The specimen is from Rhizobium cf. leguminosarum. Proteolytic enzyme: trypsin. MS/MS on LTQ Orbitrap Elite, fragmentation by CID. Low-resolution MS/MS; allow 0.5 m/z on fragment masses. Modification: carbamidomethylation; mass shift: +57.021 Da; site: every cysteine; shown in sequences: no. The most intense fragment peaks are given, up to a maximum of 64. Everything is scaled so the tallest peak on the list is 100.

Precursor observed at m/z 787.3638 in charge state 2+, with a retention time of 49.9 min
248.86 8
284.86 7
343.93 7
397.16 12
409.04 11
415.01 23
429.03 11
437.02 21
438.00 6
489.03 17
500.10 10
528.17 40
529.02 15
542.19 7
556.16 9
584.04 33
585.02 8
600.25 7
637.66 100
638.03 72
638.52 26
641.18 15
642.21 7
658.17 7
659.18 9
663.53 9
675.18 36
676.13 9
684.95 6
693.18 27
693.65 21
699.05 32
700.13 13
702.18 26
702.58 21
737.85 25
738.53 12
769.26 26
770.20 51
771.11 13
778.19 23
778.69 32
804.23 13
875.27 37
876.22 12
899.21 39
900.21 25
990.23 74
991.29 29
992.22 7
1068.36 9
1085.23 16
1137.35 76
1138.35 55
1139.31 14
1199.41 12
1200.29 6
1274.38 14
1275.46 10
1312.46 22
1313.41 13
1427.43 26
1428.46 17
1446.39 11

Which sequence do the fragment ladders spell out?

The precursor sits at m/z 787.3638 with charge 2+, so the neutral mass is 1572.713 Da.

y series, read from the C-terminus, beginning at water plus a proton (19.018):
y? 489.03: +470.01 = a gap (residues unknown)
y? 675.18: +186.15 = W
y? 804.23: +129.05 = E
y? 875.27: +71.04 = A
y? 990.23: +114.96 = D
y? 1137.35: +147.12 = F
y? 1274.38: +137.03 = H
Gap between the last y ion and the whole peptide (MH+): 299.34 = a gap (could be L/I + W, in either order)

b series (read from the N-terminus; start 1.007, a proton):
b? 437.02: +436.01 = a gap (residues unknown)
b? 584.04: +147.02 = F
b? 699.05: +115.01 = D
b? 770.20: +71.15 = A
b? 899.21: +129.01 = E
b? 1085.23: +186.02 = W
b? 1199.41: +114.18 = N
b? 1312.46: +113.05 = L/I
b? 1427.43: +114.97 = D
MH+ minus water minus the last b ion: 128.28 = K/Q

Together the steps give [gap 299.34]HFDAEWNLD(K/Q), with each open stretch written as its mass. Read L as L or I.

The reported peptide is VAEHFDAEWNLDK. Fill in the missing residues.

The gap of 299.34 is VAE, calculated 299.148.
The peptide's calculated mass is 1572.721 Da.

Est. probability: 0.99
Peak labels:
  637.66 y10 2+
  1137.35 y9
  990.23 y8
  1138.35 y9 iso1
  770.20 b7
  899.21 b8
  875.27 y7
  675.18 y5
  584.04 b5
  699.05 b6
  778.69 precursor-H2O 2+
  991.29 y8 iso1
  693.18 y11-H2O 2+
  1427.43 b12
  702.18 y11 2+
  737.85 y12 2+
  900.21 b8 iso1
  1312.46 b11
  437.02 b4
  489.03 y4
  1428.46 b12 iso1
  1085.23 b9
  1274.38 y10
  700.13 b6 iso1
  1313.41 b11 iso1
  771.11 b7 iso1
  804.23 y6
  876.22 y7 iso1
  1199.41 b10
  409.04 a4
  1275.46 y10 iso1
  556.16 a5
  676.13 y5 iso1
  585.02 b5 iso1
  658.17 y5-NH3
  600.25 b10 2+
  1200.29 b10 iso1